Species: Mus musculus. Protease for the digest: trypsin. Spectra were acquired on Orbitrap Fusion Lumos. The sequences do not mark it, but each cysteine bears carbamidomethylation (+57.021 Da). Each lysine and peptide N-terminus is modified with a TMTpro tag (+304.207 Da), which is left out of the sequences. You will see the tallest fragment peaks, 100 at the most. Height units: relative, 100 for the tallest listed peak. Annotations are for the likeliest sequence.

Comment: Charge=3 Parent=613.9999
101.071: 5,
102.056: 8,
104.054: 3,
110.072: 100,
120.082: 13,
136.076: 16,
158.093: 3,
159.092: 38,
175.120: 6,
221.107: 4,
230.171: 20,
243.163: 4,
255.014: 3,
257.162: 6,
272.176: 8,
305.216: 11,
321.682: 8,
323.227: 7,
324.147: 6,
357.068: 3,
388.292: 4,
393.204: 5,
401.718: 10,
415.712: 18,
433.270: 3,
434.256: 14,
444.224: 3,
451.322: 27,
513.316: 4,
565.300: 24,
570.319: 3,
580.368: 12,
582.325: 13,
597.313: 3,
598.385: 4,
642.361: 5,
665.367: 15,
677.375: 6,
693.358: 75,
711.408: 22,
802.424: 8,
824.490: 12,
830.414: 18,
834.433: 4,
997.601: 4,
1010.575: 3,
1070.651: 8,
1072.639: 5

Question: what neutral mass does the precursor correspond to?
In daltons, 1838.978, from (m/z − 1.00728) × 3.

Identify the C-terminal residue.
That is lysine (K).

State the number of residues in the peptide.
The peptide has 9 residues.

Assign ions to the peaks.
451.322 = y1 +K | 580.368 = y2 +E | 711.408 = y3 +M | 824.490 = y4 +I | 1010.575 = y5 +W | 434.256 = b1 +E | 565.300 = b2 +M | 693.358 = b3 +Q | 830.414 = b4 +H | 415.712 = b4 2+ | 665.367 = a3 | 802.424 = a4 | 324.147 = internal HW | 101.071 = imm. Q | 102.056 = imm. E | 104.054 = imm. M | 110.072 = imm. H | 159.092 = imm. W | 305.216 = tag ion

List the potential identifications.
EMQHWIMEK
Confidence: 99%
Lower-ranked matches: none close

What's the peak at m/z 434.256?
The signal at m/z 434.256 is annotated b1: the first residue (E), charge 1+.